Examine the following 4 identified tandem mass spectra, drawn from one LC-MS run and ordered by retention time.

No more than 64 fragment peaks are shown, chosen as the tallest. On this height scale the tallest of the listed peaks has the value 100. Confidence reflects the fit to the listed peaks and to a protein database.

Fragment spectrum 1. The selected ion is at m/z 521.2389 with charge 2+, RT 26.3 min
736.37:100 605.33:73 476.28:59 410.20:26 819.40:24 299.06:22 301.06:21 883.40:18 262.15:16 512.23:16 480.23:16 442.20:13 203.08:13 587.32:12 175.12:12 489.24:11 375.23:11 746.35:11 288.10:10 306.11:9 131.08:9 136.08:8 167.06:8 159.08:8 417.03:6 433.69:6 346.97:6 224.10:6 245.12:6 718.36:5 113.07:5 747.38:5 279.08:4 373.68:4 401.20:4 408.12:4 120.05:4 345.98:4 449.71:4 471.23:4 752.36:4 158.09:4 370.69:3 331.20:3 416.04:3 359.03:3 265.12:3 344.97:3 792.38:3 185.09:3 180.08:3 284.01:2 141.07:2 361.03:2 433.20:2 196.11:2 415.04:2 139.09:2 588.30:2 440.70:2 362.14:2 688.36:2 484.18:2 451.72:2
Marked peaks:
131.08  a2
141.07  b2-18
158.09  y1-17
159.08  b2
175.12  y1
245.12  y2-17
262.15  y2
279.08  internal M[+15.9949]M
288.10  b3-18
306.11  b3
362.14  internal MET
375.23  y3
408.12  internal M[+15.9949]ME
410.20  y7-64^2
433.20  y7-18^2
433.69  y7-17^2
442.20  y7^2
476.28  y4
489.24  parent-64^2
512.23  parent-18^2
587.32  y5-18
588.30  y5-17
605.33  y5
718.36  y6-18
736.37  y6
819.40  y7-64
883.40  y7
Sequences that fit: {"GTM[+15.9949]METLSR": 0.99}
Mods: oxidation on M3

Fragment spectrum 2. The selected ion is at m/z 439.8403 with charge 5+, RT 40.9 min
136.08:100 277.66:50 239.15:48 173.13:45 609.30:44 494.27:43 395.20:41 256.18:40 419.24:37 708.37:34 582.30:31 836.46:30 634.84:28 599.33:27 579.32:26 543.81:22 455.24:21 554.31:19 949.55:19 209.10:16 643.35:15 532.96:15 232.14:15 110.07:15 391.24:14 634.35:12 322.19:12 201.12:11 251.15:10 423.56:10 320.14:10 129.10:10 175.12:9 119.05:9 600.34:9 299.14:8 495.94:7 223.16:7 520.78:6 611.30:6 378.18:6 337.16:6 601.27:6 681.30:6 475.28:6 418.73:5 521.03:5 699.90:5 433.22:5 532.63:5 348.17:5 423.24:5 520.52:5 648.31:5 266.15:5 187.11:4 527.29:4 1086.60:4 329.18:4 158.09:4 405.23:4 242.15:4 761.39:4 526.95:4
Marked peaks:
110.07  Imm-H
136.08  Imm-Y
158.09  y1-17
173.13  internal SL-28
175.12  y1
201.12  internal SL
209.10  internal AH
223.16  internal HL-28
232.14  y2
239.15  b2-17
242.15  internal LQ
251.15  internal HL
256.18  b2
322.19  internal AHL
329.18  internal QSL
337.16  internal QAH
378.18  y3-17
391.24  a3
395.20  y3
418.73  y7^2
419.24  b3
475.28  y8^2
494.27  y4
495.94  y13^3
543.81  y9^2
554.31  a4
579.32  y10^2
582.30  b4
609.30  y5
611.30  internal RYYQ
634.35  y11-18^2
634.84  y11-17^2
643.35  y11^2
699.90  y12^2
708.37  y6
836.46  y7
949.55  y8
1086.60  y9
Sequences that fit: {"VRYYQSLQAHLKVDVYGR": 0.99}
Mods: none

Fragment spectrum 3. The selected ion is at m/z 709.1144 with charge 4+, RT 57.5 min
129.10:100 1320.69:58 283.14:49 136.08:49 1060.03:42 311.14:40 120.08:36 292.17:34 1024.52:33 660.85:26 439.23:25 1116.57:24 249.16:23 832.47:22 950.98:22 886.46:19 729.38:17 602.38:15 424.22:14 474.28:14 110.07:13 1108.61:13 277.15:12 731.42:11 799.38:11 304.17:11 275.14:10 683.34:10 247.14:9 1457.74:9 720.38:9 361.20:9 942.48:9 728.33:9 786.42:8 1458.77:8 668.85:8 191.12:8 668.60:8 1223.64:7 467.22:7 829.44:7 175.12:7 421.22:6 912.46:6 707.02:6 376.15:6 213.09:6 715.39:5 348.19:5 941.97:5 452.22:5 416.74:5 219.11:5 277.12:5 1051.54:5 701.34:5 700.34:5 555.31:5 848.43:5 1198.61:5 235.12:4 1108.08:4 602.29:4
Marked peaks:
110.07  Imm-H
120.08  Imm-F
136.08  Imm-Y
175.12  y1
191.12  internal AF-28
213.09  internal PD
219.11  internal AF
235.12  internal HP
249.16  internal YL-28
275.14  b2-17
277.12  internal FE
277.15  internal YL
283.14  internal FY-28
292.17  b2
311.14  internal FY
348.19  internal YLA
361.20  y2
376.15  internal PDY
416.74  y6^2
421.22  b3-18
424.22  internal FYL
439.23  b3
452.22  internal NSLH
474.28  y3
602.29  b4
602.38  y4
660.85  y10^2
683.34  y16^3
707.02  y17^3
715.39  b5
720.38  y11-18^2
729.38  y11^2
731.42  y5
786.42  b6
829.44  y13^2
832.47  y6
886.46  y14^2
941.97  y15-18^2
942.48  y15-18^2+i
950.98  y15^2
1024.52  y16^2
1060.03  y17^2
1108.61  y8
1116.57  y18^2
1223.64  y9
1320.69  y10
1457.74  y11
Sequences that fit: {"YKFYLAFENSLHPDYITEKLWR": 0.99}
Mods: none

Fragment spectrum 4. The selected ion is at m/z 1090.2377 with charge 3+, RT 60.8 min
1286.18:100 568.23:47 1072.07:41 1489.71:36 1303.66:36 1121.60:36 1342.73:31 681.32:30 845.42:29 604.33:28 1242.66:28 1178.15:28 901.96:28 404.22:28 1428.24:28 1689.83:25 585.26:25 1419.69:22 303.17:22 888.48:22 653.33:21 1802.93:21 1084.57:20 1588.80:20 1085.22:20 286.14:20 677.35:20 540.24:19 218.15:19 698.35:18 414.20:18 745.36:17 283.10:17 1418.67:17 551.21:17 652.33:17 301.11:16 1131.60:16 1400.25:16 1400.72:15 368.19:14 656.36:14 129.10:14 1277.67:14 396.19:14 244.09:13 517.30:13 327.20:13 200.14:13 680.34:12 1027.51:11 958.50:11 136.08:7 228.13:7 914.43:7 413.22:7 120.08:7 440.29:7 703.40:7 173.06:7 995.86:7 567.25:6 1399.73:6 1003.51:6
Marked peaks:
129.10  y1-18
173.06  internal GD
200.14  y2-18
218.15  y2
228.13  internal NL
244.09  internal DQ
286.14  b3
301.11  internal GDQ
327.20  internal LVN
396.19  b4-18
404.22  y4
413.22  internal QGNL
414.20  b4
440.29  internal LVNL
517.30  y5
567.25  b6-18
568.23  b6-17
585.26  b6
604.33  y6
652.33  y13^2
680.34  b7-18
681.32  b7-17
698.35  b7
703.40  y7
745.36  y15^2
845.42  y17^2
888.48  y9
901.96  y18^2
914.43  b9
958.50  y19^2
1003.51  y10
1027.51  b10
1072.07  y21^2
1084.57  parent-17^3
1121.60  y22^2
1131.60  y11
1178.15  y23^2
1242.66  y24^2
1277.67  y25-17^2
1286.18  y25^2
1303.66  y13
1342.73  y26^2
1399.73  y27^2
1418.67  y14
1428.24  y28^2
1489.71  y15
1588.80  y16
1689.83  y17
1802.93  y18
Sequences that fit: {"LGDQGNLSELVNLILTVADGDKDGQVSLGEAK": 0.99}
Mods: none | Protein: Divergent protein kinase domain 1A (DIPK1A, Q5T7M9)

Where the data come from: In terms of species, the sample is from Homo sapiens. The protease here was trypsin. The method of fragmentation was HCD.